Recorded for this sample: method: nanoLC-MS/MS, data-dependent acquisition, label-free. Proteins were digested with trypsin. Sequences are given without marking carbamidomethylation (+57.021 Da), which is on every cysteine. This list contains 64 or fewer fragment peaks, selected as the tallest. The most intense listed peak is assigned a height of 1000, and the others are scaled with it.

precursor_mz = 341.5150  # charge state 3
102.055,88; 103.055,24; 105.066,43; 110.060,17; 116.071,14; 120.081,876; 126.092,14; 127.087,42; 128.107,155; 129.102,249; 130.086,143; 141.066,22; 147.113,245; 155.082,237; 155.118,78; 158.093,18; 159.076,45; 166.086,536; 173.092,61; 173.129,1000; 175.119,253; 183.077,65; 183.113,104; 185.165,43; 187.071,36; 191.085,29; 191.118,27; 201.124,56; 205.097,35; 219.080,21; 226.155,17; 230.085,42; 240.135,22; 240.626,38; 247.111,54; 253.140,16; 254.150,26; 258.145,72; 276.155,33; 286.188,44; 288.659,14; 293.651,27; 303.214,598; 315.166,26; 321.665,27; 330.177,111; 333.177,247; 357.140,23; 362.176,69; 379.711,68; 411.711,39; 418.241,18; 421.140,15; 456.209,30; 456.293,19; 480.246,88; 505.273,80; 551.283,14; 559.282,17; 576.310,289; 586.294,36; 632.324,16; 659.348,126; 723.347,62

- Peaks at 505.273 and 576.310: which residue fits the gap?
  Peak-to-peak difference 71.037; matches alanine (A), residue mass 71.037.

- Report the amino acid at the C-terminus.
  Arginine, R.

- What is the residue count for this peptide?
  A total of 9 residues.

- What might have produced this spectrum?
  SIVM(+15.99)ASDKR, 99%

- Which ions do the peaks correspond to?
  158.093 is y1-NH3, 173.129 is a2, 175.119 is y1, 183.113 is b2-H2O, 201.124 is b2, 253.140 is y4 2+, 286.188 is y2-NH3, 288.659 is y5 2+, 303.214 is y2, 330.177 is y6-CH4SO 2+, 362.176 is y6 2+, 379.711 is y7-CH4SO 2+, 411.711 is y7 2+, 418.241 is y3, 421.140 is internal-M(+15.99)ASD, 505.273 is y4, 559.282 is y5-NH3, 576.310 is y5, 659.348 is y6-CH4SO, 723.347 is y6

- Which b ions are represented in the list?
  b2.

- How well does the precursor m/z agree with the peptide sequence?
  Referenced to the computed m/z of 341.5148, the error is +0.5 ppm.

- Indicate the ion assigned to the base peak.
  m/z 173.129: a2, the first 2 residues (SI), charge 1+, minus CO.

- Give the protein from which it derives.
  Lipocalin/cytosolic fatty-acid binding domain-containing protein (A0ABK0L668), residues 40 to 48 (not unique: other genes encoding it, 4).